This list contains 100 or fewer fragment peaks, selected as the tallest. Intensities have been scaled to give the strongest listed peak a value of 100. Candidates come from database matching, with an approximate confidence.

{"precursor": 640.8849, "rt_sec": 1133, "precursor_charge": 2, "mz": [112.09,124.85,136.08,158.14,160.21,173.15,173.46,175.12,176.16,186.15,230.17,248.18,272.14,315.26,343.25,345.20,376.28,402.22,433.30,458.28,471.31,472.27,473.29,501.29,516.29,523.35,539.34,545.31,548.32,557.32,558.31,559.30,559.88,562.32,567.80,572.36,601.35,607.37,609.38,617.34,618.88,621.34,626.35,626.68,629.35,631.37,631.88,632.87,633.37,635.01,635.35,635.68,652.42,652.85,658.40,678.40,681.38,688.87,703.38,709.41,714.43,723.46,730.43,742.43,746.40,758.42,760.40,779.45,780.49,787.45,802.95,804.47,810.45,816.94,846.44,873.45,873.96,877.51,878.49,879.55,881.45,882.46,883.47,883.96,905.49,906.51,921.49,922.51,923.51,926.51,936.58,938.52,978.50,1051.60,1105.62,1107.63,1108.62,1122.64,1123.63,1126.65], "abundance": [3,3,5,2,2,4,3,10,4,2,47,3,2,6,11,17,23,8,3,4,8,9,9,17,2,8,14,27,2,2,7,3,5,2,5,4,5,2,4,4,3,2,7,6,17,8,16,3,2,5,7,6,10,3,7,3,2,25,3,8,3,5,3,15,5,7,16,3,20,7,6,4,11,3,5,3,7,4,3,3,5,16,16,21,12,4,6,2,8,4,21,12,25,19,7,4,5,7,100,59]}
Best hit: [TMT6plex]-DGVGALYK[TMT6plex]
Conf.: firm, 99%
Precursor mass error: +0.8 ppm
Backbone bonds with an ion: 7 of 7
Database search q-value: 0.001
Species: Chlamydomonas reinhardtii
Interpreted peaks: immonium Y at 136.08, tag ion at 230.17, b1 at 345.20, y1 at 376.28, b2 at 402.22, a3 at 473.29, b3 at 501.29, y2 at 539.34, b4 at 558.31, a5 at 601.35, b5 at 629.35, precursor-H2O++ at 631.88, y3 at 652.42, a6 at 714.43, y4 at 723.46, b6 at 742.43, y6 at 879.55, b7 at 905.49, y7 at 936.58

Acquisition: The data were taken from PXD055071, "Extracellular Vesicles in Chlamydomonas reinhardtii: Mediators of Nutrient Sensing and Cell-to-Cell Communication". Derived from Chlamydomonas reinhardtii. Sample details: material: extracellular vesicles from culture medium. Enzyme used for proteolysis: trypsin. Spectra from Orbitrap Fusion, fragmentation method HCD.